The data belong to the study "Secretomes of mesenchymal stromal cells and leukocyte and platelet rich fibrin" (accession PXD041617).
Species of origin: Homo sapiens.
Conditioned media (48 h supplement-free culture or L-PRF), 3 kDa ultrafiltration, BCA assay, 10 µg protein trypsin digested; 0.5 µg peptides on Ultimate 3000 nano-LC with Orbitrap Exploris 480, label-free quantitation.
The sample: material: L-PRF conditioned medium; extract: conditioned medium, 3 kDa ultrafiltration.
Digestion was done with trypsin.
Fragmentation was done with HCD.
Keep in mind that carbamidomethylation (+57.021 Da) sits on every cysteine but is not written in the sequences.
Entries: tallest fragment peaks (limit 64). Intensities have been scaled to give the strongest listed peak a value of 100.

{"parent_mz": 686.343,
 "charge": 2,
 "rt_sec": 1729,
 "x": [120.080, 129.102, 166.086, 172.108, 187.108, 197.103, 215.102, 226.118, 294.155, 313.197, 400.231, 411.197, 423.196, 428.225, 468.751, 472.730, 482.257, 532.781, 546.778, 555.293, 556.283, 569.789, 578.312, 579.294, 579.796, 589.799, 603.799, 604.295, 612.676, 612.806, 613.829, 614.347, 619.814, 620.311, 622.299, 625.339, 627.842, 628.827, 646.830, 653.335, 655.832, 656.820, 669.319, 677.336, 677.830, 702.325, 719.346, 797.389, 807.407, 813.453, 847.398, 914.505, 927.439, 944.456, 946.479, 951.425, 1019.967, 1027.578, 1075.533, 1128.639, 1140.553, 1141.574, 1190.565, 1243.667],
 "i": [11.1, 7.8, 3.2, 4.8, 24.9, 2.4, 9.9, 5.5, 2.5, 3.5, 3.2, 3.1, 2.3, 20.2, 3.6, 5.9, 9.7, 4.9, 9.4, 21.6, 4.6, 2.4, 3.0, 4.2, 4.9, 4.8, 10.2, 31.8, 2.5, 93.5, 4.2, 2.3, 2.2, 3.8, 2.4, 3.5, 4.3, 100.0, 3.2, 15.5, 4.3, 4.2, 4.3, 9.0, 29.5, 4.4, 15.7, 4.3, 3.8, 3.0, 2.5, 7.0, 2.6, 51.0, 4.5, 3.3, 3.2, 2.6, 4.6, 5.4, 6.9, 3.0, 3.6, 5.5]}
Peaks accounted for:
- imm. F, 120.080
- y1, 166.086
- a2, 187.108
- b2, 215.102
- int. PQ, 226.118
- int. VGR, 313.197
- a4, 400.231
- b4-NH3, 411.197
- b4, 428.225
- y8 2+, 472.730
- b9 2+, 482.257
- b10 2+, 546.778
- y10 2+, 579.294
- y10 2+ 13C, 579.796
- b11 2+, 603.799
- y11-H2O 2+, 619.814
- y11-NH3 2+, 620.311
- y5, 622.299
- a6, 625.339
- y11 2+, 628.827
- b6, 653.335
- parent-H2O 2+, 677.336
- parent-NH3 2+, 677.830
- y6-NH3, 702.325
- y6, 719.346
- b8, 807.407
- y7, 847.398
- y8-NH3, 927.439
- y8, 944.456
- b9-NH3, 946.479
- b10-NH3, 1075.533
- y10-NH3, 1140.553
Peptide call: DVGRPQPGRENF (almost certain, 99%)
Elemental formula: C58H90N20O19
Calculated mass: 1370.6691 Da
Share of listed intensity explained: 60%
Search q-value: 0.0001
Protein: Transgelin-2 (TAGLN2, P37802)
Residues: 41-52
Taxon: Homo sapiens
Precursor neutral mass: 1370.671 Da
Specificity: one end was not made by the enzyme
Order taken from the database: G3-R4